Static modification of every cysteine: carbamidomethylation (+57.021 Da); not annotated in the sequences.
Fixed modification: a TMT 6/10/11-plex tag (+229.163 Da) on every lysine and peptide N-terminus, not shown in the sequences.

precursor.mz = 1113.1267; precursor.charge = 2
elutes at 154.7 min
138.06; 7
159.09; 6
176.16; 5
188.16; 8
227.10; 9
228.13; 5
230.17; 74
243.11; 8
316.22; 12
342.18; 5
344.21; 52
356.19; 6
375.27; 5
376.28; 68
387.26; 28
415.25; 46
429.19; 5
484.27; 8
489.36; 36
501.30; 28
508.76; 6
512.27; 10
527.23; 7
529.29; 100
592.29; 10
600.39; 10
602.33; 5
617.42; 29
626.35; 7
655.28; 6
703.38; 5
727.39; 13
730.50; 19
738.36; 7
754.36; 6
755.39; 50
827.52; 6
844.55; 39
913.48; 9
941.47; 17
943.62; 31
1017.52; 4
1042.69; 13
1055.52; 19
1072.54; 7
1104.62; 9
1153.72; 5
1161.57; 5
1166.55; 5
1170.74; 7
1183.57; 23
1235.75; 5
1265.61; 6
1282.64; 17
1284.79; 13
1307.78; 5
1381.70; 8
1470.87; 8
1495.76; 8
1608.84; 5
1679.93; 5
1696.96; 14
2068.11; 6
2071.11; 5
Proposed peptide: NANPEWNQVVNLQIK 0.99
Formula: C94[13C]8H163N25[15N]2O28
Explained intensity: 91%
Bond coverage: 14 of 14
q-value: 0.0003
Organism: Homo sapiens
Measured neutral mass: 2224.239 Da
Order not shown by the fragments: none
What each peak is: imm. W at 159.09; internal PE at 227.10; internal QV at 228.13; cleaved tag at 230.17; internal NQ at 243.11; a1 at 316.22; internal NQV at 342.18; b1 at 344.21; internal NLQ at 356.19; y1 at 376.28; a2 at 387.26; b2 at 415.25; internal WNQ at 429.19; y2 at 489.36; a3 at 501.30; b3-NH3 at 512.27; internal NPEW at 527.23; b3 at 529.29; y3-NH3 at 600.39; y3 at 617.42; b4 at 626.35; internal PEWNQ at 655.28; a5 at 727.39; y4 at 730.50; b5-NH3 at 738.36; internal PEWNQV at 754.36; b5 at 755.39; y5-NH3 at 827.52; y5 at 844.55; a6 at 913.48; b6 at 941.47; y6 at 943.62; y7 at 1042.69; b7 at 1055.52; precursor-NH3++ at 1104.62; y8-NH3 at 1153.72; b8-NH3 at 1166.55; y8 at 1170.74; b8 at 1183.57; b9-NH3 at 1265.61; b9 at 1282.64; y9 at 1284.79; b10 at 1381.70; y10 at 1470.87; b11 at 1495.76; b12 at 1608.84; y12-NH3 at 1679.93; y12 at 1696.96

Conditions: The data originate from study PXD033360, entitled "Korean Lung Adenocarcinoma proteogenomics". The biological source of the sample is Homo sapiens. Recorded for this sample: material: lung tissue; clinical group: never-smoker lung adenocarcinoma without EGFR or ALK alteration; extract: tryptic peptides, high-pH reversed-phase fraction, global proteome; fraction: 6. Cleaved with trypsin. Fragment spectra were generated by HCD and measured on Q Exactive.